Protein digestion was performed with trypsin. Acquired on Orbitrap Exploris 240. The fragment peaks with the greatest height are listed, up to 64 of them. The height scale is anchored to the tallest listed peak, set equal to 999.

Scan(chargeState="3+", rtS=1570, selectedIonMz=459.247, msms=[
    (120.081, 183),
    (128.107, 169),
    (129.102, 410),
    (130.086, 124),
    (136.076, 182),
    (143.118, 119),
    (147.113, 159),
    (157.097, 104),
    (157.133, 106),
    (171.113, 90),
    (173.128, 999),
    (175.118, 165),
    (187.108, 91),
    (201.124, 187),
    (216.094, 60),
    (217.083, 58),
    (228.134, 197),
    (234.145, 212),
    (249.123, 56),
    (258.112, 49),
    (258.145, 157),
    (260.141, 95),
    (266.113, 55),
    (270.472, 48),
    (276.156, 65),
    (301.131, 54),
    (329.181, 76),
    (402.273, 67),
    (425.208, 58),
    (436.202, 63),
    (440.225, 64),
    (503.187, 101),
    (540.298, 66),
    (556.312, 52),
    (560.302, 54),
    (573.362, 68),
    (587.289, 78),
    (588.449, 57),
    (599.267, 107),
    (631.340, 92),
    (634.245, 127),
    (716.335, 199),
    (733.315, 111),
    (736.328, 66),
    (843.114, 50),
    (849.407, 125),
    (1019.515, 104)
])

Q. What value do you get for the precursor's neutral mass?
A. Computed: 1374.719 Da. Method: (m/z − 1.00728) × 3.

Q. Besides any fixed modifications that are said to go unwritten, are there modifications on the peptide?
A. Yes, the peptide carries deamidation on N11.

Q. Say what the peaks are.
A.
  129.102 y1-H2O
  130.086 y1-NH3
  136.076 Imm-Y
  143.118 int(VA-CO)
  147.113 y1
  157.097 int(GV)
  171.113 int(VA)
  173.128 a2
  201.124 b2
  228.134 int(GVA)
  234.145 y2
  258.145 b3
  301.131 int(HY)
  329.181 int(TGVA)
  425.208 y7++
  436.202 y4
  503.187 int(HYSN[Deamidated])
  599.267 y5
  736.328 y6
  849.407 y7
  1019.515 y9

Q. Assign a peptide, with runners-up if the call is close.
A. VTGVAVLHYSN[Deamidated]SK
Probability: 0.98